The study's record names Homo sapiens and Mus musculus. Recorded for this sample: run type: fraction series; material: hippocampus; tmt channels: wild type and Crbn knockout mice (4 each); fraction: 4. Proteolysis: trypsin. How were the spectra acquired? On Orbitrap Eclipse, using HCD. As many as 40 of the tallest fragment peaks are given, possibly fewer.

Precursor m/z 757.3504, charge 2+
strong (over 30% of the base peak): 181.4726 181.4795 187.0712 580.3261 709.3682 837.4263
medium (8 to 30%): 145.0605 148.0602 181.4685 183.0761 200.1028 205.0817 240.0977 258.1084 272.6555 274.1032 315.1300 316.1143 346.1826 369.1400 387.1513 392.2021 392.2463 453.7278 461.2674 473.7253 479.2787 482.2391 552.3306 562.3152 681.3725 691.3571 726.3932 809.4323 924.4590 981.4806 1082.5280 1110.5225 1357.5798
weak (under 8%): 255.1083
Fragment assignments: y(1) at 148.06 | y(2) at 205.08 | b(1) at 392.25 | b(2) at 479.28 | b(3) at 580.33 | b(4) at 709.37 | b(5) at 837.43 | b(6) at 924.46 | b(7) at 981.48 | b(8) at 1110.52 | y(2)-H2O at 187.07 | y(3)-H2O at 315.13 | y(3)-NH3 at 316.11 | y(4)-NH3 at 387.15 | b(2)-H2O at 461.27 | b(3)-H2O at 562.32 | b(4)-H2O at 691.36 | a(3) at 552.33 | a(4) at 681.37 | a(5) at 809.43 | a(8) at 1082.53 | SG internal at 145.06 | AQ internal at 200.10 | EQ-H2O internal at 240.10 | EQ internal at 258.11 | SGE internal at 274.10
Peptide matches:
- [TMTpro]-SSTEQSGEAQGE (very high, 99%)
Modified residues: a TMTpro tag on the N-terminus; Chemical formula: C53[13C]7H97N15[15N]2O28; Termini: one end was not made by the enzyme; Residues the ladder does not order: A9-Q10